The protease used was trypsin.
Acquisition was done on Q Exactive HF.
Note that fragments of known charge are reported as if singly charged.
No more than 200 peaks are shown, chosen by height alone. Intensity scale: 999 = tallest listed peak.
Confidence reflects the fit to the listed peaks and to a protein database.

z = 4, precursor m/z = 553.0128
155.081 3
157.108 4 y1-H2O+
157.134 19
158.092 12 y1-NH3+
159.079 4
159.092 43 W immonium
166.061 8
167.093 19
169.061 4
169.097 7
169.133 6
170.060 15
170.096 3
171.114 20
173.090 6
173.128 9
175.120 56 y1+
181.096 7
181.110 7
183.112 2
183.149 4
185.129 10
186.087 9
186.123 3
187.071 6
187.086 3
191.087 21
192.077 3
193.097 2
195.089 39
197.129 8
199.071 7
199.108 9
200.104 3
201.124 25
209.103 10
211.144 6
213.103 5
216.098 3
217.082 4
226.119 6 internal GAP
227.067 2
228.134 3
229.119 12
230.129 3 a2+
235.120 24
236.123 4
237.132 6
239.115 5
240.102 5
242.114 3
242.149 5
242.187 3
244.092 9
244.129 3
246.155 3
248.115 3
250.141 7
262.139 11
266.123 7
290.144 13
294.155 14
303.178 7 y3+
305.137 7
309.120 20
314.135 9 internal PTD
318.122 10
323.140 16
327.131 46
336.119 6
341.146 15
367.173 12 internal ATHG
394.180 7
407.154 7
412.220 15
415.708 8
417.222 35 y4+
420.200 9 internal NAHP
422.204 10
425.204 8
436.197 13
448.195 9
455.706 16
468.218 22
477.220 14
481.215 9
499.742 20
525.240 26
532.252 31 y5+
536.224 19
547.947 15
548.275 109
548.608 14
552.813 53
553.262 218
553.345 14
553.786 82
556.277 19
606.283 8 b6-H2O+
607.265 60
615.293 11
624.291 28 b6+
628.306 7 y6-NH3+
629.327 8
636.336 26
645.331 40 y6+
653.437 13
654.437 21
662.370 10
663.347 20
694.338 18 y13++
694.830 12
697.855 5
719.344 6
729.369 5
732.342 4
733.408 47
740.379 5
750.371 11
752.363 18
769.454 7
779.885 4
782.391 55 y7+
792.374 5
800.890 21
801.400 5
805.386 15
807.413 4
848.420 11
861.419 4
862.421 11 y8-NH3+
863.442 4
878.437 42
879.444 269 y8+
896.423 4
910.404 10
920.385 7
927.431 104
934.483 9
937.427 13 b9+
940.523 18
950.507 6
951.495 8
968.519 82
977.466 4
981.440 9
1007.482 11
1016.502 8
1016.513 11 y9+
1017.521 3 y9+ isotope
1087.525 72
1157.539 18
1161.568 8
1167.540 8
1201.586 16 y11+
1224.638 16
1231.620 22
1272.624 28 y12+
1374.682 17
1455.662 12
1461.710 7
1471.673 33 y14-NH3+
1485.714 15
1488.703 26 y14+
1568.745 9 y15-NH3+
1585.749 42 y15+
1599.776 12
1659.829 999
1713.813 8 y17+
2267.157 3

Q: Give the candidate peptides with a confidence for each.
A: WATHGAPTDANAHPHLDNAGR (confidence 99%)

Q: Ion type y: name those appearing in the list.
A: y1, y3, y4, y5, y6, y7, y8, y9, y11, y12, y13, y14, y15 and y17.

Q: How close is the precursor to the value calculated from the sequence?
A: A theoretical m/z of 553.0125 puts the error at +0.5 ppm.

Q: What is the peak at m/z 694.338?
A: The ion at m/z 694.338 is y13++, corresponding to the last 13 residues (DANAHPHLDNAGR), charge 2+.